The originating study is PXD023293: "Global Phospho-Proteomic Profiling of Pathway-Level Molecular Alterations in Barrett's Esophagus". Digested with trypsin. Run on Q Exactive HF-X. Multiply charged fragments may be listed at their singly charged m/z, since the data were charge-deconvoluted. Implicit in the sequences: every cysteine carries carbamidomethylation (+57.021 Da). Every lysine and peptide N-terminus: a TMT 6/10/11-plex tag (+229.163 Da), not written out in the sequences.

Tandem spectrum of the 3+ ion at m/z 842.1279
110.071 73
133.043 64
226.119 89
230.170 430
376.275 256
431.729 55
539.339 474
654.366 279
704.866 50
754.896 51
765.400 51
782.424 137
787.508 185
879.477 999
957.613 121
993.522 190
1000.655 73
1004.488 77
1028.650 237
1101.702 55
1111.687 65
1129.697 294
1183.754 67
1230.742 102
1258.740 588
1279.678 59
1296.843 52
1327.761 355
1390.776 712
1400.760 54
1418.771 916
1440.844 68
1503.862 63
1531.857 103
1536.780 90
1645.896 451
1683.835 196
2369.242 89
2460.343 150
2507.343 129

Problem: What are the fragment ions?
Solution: 376.275: y1 +K | 539.339: y2 +Y | 654.366: y3 +D | 782.424: y4 +Q | 879.477: y5 +P | 993.522: y6 +N | 787.508: b3 +AKE | 957.613: b5 +LG | 1028.650: b6 +A | 1129.697: b7 +T | 1258.740: b8 +E | 1418.771: b9 +C | 1531.857: b10 +I | 1645.896: b11 +N | 765.400: y4-NH3 | 431.729: y5-NH3 2+ | 1111.687: b7-H2O | 1400.760: b9-H2O | 1000.655: a6 | 1101.702: a7 | 1230.742: a8 | 1390.776: a9 | 1503.862: a10 | 226.119: int. PQ | 133.043: imm C(cam) | 230.170: intact tag

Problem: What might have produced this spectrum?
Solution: AKELGATECINPQDYK
Estimated confidence: 0.99

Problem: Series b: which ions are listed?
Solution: b3, b5, b6, b7, b8, b9, b10 and b11.

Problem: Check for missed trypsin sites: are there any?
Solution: Uncut after K2; total 1.

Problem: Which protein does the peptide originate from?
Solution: Alcohol dehydrogenase 1A (ADH1A, P07327), residues 233 to 248; it is shared, with other genes numbering 2.